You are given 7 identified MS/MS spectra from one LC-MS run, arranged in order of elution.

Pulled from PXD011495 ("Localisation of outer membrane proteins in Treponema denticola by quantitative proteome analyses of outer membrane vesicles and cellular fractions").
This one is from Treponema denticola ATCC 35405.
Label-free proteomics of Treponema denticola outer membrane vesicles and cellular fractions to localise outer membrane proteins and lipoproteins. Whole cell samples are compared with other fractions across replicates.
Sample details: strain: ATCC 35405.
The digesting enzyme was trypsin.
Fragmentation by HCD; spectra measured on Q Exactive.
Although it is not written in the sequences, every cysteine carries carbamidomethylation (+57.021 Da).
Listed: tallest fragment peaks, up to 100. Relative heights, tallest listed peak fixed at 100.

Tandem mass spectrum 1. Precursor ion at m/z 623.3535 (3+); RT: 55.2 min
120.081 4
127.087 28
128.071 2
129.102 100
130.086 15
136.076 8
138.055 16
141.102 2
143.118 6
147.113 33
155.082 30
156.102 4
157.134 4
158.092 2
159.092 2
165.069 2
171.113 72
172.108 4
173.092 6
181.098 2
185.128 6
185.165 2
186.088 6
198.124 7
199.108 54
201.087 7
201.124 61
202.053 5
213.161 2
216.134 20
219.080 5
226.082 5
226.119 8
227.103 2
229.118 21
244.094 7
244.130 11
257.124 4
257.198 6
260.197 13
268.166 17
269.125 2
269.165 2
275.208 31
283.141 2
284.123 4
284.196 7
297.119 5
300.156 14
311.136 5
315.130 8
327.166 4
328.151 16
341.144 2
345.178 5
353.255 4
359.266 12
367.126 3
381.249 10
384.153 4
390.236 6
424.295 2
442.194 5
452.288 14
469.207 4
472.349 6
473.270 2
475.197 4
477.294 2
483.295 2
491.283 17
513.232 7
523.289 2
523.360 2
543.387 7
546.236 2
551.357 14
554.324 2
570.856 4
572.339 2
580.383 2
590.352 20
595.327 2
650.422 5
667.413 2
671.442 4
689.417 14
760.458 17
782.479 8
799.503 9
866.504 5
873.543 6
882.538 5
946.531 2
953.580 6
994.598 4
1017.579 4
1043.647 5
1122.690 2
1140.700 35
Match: [Delta:H(2)C(2)]-TAENASKPGLLAVVTDKK
Reliability: 90%
Fragment assignments: 128.071 is b(1) | 129.102 is y(1)-H2O | 130.086 is y(1)-NH3 | 147.113 is y(1) | 171.113 is a(2) | 181.098 is b(2)-H2O | 199.108 is b(2) | 257.198 is y(2)-H2O | 268.166 is int PGL | 275.208 is y(2) | 284.196 is int GLL | 297.119 is int AEN-H2O | 300.156 is a(3) | 315.130 is int AEN | 327.166 is int TDK-H2O | 328.151 is b(3) | 345.178 is int TDK | 381.249 is int PGLL | 390.236 is y(3) | 442.194 is b(4) | 452.288 is int PGLLA | 473.270 is y(4)-H2O | 491.283 is y(4) | 513.232 is b(5) | 551.357 is int PGLLAV | 570.856 is y(11)++ | 572.339 is y(5)-H2O | 590.352 is y(5) | 689.417 is y(6) | 760.458 is y(7) | 873.543 is y(8) | 1043.647 is y(10) | 1122.690 is y(11)-H2O | 1140.700 is y(11)

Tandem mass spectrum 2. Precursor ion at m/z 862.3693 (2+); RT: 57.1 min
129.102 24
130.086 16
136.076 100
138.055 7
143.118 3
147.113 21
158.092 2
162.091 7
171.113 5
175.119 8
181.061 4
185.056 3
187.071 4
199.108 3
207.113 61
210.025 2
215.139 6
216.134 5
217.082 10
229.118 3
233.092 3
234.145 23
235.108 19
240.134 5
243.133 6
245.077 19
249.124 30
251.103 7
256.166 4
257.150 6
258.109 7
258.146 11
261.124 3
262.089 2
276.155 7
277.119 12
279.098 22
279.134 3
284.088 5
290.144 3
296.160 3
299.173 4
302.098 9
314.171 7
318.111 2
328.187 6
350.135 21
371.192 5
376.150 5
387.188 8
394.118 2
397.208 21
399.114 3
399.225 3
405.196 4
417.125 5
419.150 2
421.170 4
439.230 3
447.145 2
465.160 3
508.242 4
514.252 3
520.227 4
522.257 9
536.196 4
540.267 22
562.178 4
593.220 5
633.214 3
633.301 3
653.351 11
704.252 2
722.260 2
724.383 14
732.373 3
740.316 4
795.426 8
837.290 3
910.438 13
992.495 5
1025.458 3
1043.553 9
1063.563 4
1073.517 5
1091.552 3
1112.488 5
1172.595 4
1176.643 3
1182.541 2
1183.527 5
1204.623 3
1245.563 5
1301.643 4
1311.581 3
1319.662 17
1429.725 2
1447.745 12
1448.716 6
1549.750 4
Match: AYDEGDYDAAIE[Methyl]YSK
Reliability: 90%
Fragment assignments: 129.102 is y(1)-H2O | 130.086 is y(1)-NH3 | 136.076 is imm Y | 147.113 is y(1) | 187.071 is int EG | 207.113 is a(2) | 216.134 is y(2)-H2O | 217.082 is int DE-CO | 233.092 is int YS-H2O | 234.145 is y(2) | 235.108 is b(2) | 245.077 is int DE | 251.103 is int YS | 256.166 is int AAI | 257.150 is int IE[Methyl] | 258.109 is int DAA | 279.098 is int YD | 284.088 is int DEG-H2O | 302.098 is int DEG | 328.187 is int AIE[Methyl] | 350.135 is b(3) | 371.192 is int DAAI | 397.208 is y(3) | 399.225 is int AAIE[Methyl] | 417.125 is int DEGD | 421.170 is int YDAA | 465.160 is int YDEG | 522.257 is y(4)-H2O | 536.196 is b(5) | 540.267 is y(4) | 633.214 is b(6)-H2O | 653.351 is y(5) | 724.383 is y(6) | 795.426 is y(7) | 1073.517 is y(9) | 1245.563 is y(11)

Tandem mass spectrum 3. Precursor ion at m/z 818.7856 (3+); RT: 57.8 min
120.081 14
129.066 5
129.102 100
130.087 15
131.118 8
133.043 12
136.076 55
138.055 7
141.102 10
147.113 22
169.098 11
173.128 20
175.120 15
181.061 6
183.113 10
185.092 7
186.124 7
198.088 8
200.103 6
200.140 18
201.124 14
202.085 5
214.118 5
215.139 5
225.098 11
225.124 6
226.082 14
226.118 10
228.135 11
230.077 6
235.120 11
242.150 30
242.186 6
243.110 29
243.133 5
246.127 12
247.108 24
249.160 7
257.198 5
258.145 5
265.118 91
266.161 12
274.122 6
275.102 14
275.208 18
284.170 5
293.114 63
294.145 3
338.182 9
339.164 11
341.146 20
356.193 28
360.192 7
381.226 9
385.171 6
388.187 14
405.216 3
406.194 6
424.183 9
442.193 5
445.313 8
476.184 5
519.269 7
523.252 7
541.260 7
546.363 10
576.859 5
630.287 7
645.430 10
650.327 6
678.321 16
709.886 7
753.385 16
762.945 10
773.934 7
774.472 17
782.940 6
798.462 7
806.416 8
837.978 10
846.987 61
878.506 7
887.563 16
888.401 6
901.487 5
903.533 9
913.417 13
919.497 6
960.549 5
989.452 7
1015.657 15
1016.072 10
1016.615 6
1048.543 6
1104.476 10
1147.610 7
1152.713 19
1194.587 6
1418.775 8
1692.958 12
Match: EYIQNLPAGDTVHKIEVTGLKK via the M+1 peak
Reliability: 99%
Fragment assignments: 129.102 is y(1)-H2O | 130.087 is y(1)-NH3 | 136.076 is imm Y | 147.113 is y(1) | 226.118 is int PAG | 257.198 is y(2)-H2O | 258.145 is int VTG | 265.118 is a(2) | 275.102 is b(2)-H2O | 275.208 is y(2) | 293.114 is b(2) | 338.182 is int TVH | 341.146 is int PAGD | 356.193 is int IQN | 388.187 is b(3)-H2O | 405.216 is int YIQ | 406.194 is b(3) | 442.193 is int PAGDT | 445.313 is y(4) | 541.260 is int PAGDTV | 546.363 is y(5) | 576.859 is y(10)++ | 630.287 is b(5)-H2O | 645.430 is y(6) | 762.945 is y(14)++ | 774.472 is y(7) | 798.462 is y(15)++ | 837.978 is y(16)-H2O++ | 846.987 is y(16)++ | 887.563 is y(8) | 903.533 is y(17)++ | 960.549 is y(18)++ | 1015.657 is y(9) | 1016.072 is y(19)-NH3++ | 1152.713 is y(10) | 1692.958 is y(16)

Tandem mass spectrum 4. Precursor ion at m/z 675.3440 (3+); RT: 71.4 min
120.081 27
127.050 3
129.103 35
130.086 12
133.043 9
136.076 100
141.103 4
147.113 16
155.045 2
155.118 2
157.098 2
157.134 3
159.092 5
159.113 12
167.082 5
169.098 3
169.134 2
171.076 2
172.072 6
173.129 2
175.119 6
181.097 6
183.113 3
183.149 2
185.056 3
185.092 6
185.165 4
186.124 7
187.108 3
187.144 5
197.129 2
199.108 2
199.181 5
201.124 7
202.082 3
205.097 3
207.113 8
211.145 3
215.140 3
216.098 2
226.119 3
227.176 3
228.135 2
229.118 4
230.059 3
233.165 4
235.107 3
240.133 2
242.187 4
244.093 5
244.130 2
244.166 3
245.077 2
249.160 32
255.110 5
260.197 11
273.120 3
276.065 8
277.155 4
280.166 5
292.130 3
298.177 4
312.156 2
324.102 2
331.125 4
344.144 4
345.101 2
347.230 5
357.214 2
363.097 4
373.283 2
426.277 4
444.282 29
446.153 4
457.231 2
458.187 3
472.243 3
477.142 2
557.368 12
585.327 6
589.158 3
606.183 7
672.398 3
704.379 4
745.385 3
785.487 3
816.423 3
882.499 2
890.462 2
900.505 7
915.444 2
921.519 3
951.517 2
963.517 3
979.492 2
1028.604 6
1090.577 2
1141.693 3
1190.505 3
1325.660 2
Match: LYCDSNEIKDLDLPSLK via the M+1 peak
Reliability: 98%
Fragment assignments: 129.103 is y(1)-H2O | 130.086 is y(1)-NH3 | 133.043 is imm C(cam) | 136.076 is imm Y | 147.113 is y(1) | 157.098 is int PS-CO | 167.082 is int PS-H2O | 173.129 is int SL-CO | 183.113 is int SL-H2O | 183.149 is int LP-CO | 185.092 is int PS | 201.124 is int SL | 202.082 is int SN | 211.145 is int LP | 216.098 is int NE-CO | 229.118 is int DL | 242.187 is y(2)-H2O | 244.093 is int NE | 244.130 is int KD | 249.160 is a(2) | 260.197 is y(2) | 276.065 is int CD | 277.155 is b(2) | 280.166 is int LPS-H2O | 298.177 is int LPS | 324.102 is int YC | 331.125 is int SNE | 344.144 is int DLD | 347.230 is y(3) | 357.214 is int IKD | 363.097 is int CDS | 426.277 is y(4)-H2O | 444.282 is y(4) | 446.153 is int DSNE | 457.231 is int DLDL | 472.243 is int KDLD | 477.142 is int CDSN | 557.368 is y(5) | 672.398 is y(6) | 785.487 is y(7) | 882.499 is y(8)-H2O | 900.505 is y(8) | 1028.604 is y(9) | 1141.693 is y(10)

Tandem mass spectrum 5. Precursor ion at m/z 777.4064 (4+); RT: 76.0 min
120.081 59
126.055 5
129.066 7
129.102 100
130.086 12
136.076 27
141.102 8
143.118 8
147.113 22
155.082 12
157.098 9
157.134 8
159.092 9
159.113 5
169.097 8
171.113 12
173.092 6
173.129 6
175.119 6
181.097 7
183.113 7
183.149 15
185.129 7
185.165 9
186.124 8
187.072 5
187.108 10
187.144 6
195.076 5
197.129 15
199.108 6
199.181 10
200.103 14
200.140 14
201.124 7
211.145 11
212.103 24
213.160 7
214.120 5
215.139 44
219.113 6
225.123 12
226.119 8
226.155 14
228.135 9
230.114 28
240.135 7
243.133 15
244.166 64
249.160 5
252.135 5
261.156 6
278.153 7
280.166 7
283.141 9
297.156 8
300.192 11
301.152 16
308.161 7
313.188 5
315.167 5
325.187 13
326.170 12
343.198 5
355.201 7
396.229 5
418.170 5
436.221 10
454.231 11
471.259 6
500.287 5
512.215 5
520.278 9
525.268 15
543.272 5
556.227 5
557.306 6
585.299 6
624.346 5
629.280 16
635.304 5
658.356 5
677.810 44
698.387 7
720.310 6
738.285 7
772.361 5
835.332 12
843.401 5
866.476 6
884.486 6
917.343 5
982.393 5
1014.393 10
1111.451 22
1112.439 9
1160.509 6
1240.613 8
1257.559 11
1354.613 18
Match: ELTQAVAGDKVNISVIIPPGMEAHDFEPK via the M+1 peak
Reliability: 90%
Fragment assignments: 120.081 is imm F | 129.102 is y(1)-H2O | 130.086 is y(1)-NH3 | 147.113 is y(1) | 187.108 is y(3)++ | 215.139 is a(2) | 225.123 is b(2)-H2O | 226.155 is y(2)-H2O | 228.135 is int VAG | 243.133 is b(2) | 244.166 is y(2) | 252.135 is int PPG | 283.141 is int TQA-H2O | 297.156 is int NIS-H2O | 300.192 is int ISV | 301.152 is int TQA | 315.167 is int NIS | 325.187 is int LTQ-H2O | 326.170 is b(3)-H2O | 343.198 is int LTQ | 355.201 is y(3)-H2O | 454.231 is b(4)-H2O | 512.215 is int PPGME | 520.278 is y(4) | 525.268 is b(5)-H2O | 543.272 is b(5) | 629.280 is y(11)++ | 635.304 is y(5) | 677.810 is y(12)++ | 772.361 is y(6) | 843.401 is y(7) | 1160.509 is y(10) | 1257.559 is y(11) | 1354.613 is y(12)

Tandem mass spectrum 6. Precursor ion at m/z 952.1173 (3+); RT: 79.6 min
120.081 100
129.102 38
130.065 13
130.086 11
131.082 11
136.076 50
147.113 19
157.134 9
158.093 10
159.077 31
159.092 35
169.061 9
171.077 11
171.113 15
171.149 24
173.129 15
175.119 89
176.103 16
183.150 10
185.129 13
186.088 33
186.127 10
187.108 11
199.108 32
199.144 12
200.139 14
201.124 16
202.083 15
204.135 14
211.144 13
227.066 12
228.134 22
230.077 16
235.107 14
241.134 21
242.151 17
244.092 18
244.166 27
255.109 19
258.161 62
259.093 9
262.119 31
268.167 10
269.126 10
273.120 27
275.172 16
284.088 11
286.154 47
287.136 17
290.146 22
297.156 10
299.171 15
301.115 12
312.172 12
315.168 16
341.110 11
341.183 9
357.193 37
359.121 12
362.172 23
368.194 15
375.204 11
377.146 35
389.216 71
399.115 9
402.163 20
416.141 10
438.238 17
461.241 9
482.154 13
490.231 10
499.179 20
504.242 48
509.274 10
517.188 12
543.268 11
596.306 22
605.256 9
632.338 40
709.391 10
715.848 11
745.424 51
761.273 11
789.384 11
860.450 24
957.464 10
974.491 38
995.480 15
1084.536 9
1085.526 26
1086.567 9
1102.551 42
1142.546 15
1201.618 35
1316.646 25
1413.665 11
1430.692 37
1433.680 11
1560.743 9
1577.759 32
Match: TGQDDFNLANSLFNDVQNDIKDVDR via the M+1 peak
Reliability: 98%
Fragment assignments: 120.081 is imm F | 131.082 is a(2) | 157.134 is int LA-CO | 158.093 is y(1)-NH3 | 159.077 is b(2) | 173.129 is int SL-CO | 175.119 is y(1) | 185.129 is int LA | 186.088 is int GQ | 200.139 is int NL-CO | 201.124 is int SL | 202.083 is int NS | 228.134 is int NL | 230.077 is int ND | 244.092 is int QD | 262.119 is int FN | 269.126 is b(3)-H2O | 273.120 is y(2)-NH3 | 287.136 is b(3) | 290.146 is y(2) | 297.156 is int NSL-H2O | 299.171 is int NLA | 301.115 is int GQD | 315.168 is int NSL | 359.121 is int QDD | 375.204 is int FNL | 377.146 is int DFN | 389.216 is y(3) | 402.163 is b(4) | 416.141 is int GQDD | 490.231 is int DFNL | 499.179 is b(5)-H2O | 504.242 is y(4) | 517.188 is b(5) | 543.268 is y(9)-NH3++ | 632.338 is y(5) | 715.848 is y(12)++ | 745.424 is y(6) | 761.273 is b(7)-NH3 | 789.384 is y(13)++ | 860.450 is y(7) | 957.464 is y(8)-NH3 | 974.491 is y(8) | 1084.536 is y(9)-H2O | 1085.526 is y(9)-NH3 | 1102.551 is y(9) | 1201.618 is y(10) | 1316.646 is y(11) | 1413.665 is y(12)-NH3 | 1430.692 is y(12) | 1560.743 is y(13)-NH3 | 1577.759 is y(13)

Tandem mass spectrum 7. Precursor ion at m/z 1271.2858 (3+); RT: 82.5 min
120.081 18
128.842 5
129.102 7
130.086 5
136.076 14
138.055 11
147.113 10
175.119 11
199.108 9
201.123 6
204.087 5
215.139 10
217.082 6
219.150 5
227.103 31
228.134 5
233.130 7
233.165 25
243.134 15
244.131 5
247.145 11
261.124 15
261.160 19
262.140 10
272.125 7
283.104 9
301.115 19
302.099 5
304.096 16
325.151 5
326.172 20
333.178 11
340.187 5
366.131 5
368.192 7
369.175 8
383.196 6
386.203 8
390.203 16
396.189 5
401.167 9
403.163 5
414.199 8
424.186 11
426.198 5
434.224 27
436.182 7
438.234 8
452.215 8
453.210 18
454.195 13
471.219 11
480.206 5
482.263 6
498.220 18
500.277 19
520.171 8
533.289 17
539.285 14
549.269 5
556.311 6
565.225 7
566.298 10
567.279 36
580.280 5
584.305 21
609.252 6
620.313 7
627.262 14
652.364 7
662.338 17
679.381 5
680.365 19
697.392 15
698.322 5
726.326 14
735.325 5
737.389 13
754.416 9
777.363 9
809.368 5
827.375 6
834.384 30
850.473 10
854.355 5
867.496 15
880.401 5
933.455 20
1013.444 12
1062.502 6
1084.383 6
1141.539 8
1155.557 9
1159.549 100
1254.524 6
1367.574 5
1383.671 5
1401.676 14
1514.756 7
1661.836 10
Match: EGNIGIIGISDYAQSEMGDVVFIELPEVGDEVTADK via the M+2 peak
Reliability: 98%
Fragment assignments: 120.081 is imm F | 129.102 is y(1)-H2O | 130.086 is y(1)-NH3 | 136.076 is imm Y | 147.113 is y(1) | 199.108 is int PE-CO | 201.123 is int IS | 215.139 is int IE-CO | 217.082 is int SE | 219.150 is int VF-CO | 227.103 is int PE | 228.134 is int NI | 233.165 is int FI-CO | 243.134 is int IE | 244.131 is y(2)-H2O | 247.145 is int VF | 261.160 is int FI | 262.140 is y(2) | 272.125 is int GDV | 283.104 is b(3)-H2O | 301.115 is b(3) | 302.099 is int GDE | 304.096 is int MGD | 326.172 is int PEV | 333.178 is y(3) | 340.187 is int ELP | 366.131 is int SDY | 383.196 is int PEVG | 386.203 is a(4) | 390.203 is int FIE | 396.189 is b(4)-H2O | 401.167 is int EVGD | 403.163 is int MGDV | 414.199 is b(4) | 434.224 is y(4) | 453.210 is b(5)-H2O | 454.195 is b(5)-NH3 | 471.219 is b(5) | 498.220 is int PEVGD | 533.289 is y(5) | 556.311 is a(6) | 566.298 is b(6)-H2O | 567.279 is b(6)-NH3 | 580.280 is y(11)++ | 584.305 is b(6) | 627.262 is int PEVGDE | 662.338 is y(6) | 679.381 is b(7)-H2O | 680.365 is b(7)-NH3 | 697.392 is b(7) | 737.389 is b(8)-NH3 | 754.416 is b(8) | 777.363 is y(7) | 834.384 is y(8) | 850.473 is b(9)-NH3 | 867.496 is b(9) | 933.455 is y(9) | 1062.502 is y(10) | 1141.539 is y(11)-H2O | 1159.549 is y(11) | 1383.671 is y(13)-H2O | 1401.676 is y(13) | 1514.756 is y(14) | 1661.836 is y(15)